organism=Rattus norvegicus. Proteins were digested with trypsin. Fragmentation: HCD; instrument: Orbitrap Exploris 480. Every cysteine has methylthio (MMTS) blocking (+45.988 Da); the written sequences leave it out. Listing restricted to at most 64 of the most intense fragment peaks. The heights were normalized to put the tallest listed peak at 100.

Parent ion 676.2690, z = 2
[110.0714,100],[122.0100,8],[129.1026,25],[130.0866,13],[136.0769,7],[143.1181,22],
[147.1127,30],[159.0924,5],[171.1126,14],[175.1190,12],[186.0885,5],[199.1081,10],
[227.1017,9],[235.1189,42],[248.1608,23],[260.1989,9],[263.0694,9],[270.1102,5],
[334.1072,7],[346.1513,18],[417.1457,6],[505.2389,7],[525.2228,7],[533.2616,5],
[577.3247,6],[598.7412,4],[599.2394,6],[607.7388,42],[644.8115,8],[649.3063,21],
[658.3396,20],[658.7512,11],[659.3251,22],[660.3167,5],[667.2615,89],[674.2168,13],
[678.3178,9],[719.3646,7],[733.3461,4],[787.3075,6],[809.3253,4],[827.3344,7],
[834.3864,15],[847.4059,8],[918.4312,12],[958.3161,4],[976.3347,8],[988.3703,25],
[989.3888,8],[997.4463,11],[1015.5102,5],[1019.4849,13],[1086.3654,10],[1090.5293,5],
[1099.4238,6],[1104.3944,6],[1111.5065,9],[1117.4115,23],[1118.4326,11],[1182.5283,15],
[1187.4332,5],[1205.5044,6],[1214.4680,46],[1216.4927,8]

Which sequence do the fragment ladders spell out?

Precursor neutral mass is 1350.523 Da (m/z 676.2690, charge state 2+).

y series, read from the C-terminus, beginning at water plus a proton (19.018):
y1 147.1127: +128.0949 = K
y2 248.1608: +101.0481 = T
y4 525.2228: +277.0620 = a gap that could be C(+45.99) + Q
y5 674.2168: +148.9940 = C(+45.99)
y6 787.3075: +113.0907 = L/I
y8 988.3703: +201.0628 = a gap that could be N + S
y9 1117.4115: +129.0412 = E
y10 1214.4680: +97.0565 = P
Delta mass, final y ion to intact peptide (MH+): 137.06 = H

For the b series, read from the N-terminus and start from a proton (1.007):
b2 235.1189: +234.1116 = a gap that could be A + Y, or F + S, or H + P
b ion 678.3178: +443.1989 = residues left unassigned

These singly charged ions give only part of the sequence: HPE(201.0628 Da)LC(277.0620 Da)TK. Any L could be I.

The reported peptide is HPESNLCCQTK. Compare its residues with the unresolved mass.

SN weighs 201.075, for the gap of 201.0628.
C(+45.99)Q weighs 277.055, for the gap of 277.0620.
The peptide's calculated mass is 1350.519 Da.

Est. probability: 0.99
Peak identities: 147.1127 y1; 248.1608 y2; 525.2228 y4; 674.2168 y5; 787.3075 y6; 988.3703 y8; 1117.4115 y9; 1214.4680 y10; 607.7388 y10(2+); 235.1189 b2; 678.3178 b6; 1104.3944 b9; 129.1026 y1-H2O; 130.0866 y1-NH3; 1099.4238 y9-H2O; 598.7412 y10-H2O(2+); 346.1513 b3-H2O; 660.3167 b6-H2O; 958.3161 b8-H2O; 1086.3654 b9-H2O; 1187.4332 b10-H2O; 667.2615 precursor-H2O(2+); 199.1081 int PE-CO; 227.1017 int PE; 110.0714 immonium H; 599.2394 y10-H2O(2+) isotope